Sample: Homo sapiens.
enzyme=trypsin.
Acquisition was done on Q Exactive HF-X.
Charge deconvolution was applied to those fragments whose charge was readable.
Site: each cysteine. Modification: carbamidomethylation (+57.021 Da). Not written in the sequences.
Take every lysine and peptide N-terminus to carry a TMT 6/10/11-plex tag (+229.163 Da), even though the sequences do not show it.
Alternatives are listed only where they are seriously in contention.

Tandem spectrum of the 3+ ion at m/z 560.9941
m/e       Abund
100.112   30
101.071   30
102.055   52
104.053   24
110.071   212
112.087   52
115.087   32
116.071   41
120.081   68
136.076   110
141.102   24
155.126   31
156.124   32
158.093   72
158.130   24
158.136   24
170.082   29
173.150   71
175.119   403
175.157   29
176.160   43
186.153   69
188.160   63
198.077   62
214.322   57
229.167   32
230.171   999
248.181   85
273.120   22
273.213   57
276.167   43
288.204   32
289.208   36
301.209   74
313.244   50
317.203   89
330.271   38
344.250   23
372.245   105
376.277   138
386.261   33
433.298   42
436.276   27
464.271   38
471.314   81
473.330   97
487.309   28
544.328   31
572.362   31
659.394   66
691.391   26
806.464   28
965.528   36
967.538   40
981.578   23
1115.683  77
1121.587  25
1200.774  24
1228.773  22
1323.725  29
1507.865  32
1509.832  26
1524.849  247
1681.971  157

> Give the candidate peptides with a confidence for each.
AAVTEGKLYDR
Match confidence: 99%

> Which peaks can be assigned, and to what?
175.119 is y1; 301.209 is b1; 372.245 is b2; 471.314 is b3; 572.362 is b4; 1115.683 is b7; 1228.773 is b8; 158.093 is y1-17; 273.120 is y2-17; 273.213 is a1; 344.250 is a2; 1200.774 is a8; 544.328 is EGK internal; 102.055 is immonium E; 112.087 is immonium R-17; 136.076 is immonium Y; 230.171 is cleaved tag